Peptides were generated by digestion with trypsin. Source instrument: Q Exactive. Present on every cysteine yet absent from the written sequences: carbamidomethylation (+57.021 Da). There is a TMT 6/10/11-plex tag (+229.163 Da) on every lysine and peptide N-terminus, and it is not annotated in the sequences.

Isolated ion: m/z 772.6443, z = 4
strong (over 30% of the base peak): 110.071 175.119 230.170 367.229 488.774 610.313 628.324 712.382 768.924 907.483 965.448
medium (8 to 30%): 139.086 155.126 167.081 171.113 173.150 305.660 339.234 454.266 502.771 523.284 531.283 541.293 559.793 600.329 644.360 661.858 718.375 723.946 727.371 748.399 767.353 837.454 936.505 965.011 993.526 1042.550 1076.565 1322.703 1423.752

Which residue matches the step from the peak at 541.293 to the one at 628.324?
They sit 87.031 apart, and that matches serine (S) (residue mass 87.032).

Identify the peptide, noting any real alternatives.
HSSSPLS(+79.97)PGGPTHLTKPTTTSSSER 0.85; else HSSS(+79.97)PLSPGGPTHLTKPTTTSSSER 0.15
The fragments leave the site open.

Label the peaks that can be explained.
ion	m/z
intact tag	230.170
b4	628.324
Imm-H	110.071
y9	965.448
y11++	712.382
y12++	768.924
b4-H2O	610.313
y1	175.119
b7-H3PO4	907.483
b1	367.229
b3	541.293
a4	600.329
y13++	837.454
y17++	993.526
b4-H2O++	305.660
y10++	661.858
b8-H3PO4++	502.771
y15++	936.505
y16++	965.011
y11	1423.752
b2	454.266
b13-H3PO4++	727.371
b3-H2O	523.284
b9-H3PO4++	531.283
b10-H3PO4++	559.793
y7	767.353
a1	339.234
y10	1322.703
y19-H3PO4++	1076.565

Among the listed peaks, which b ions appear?
b1, b2, b3 and b4.

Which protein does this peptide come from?
Nuclear receptor corepressor 2 (NCOR2, Q9Y618), residues 1772 to 1796.

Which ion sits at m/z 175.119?
m/z 175.119 = y1; the last residue (R), charge 1+.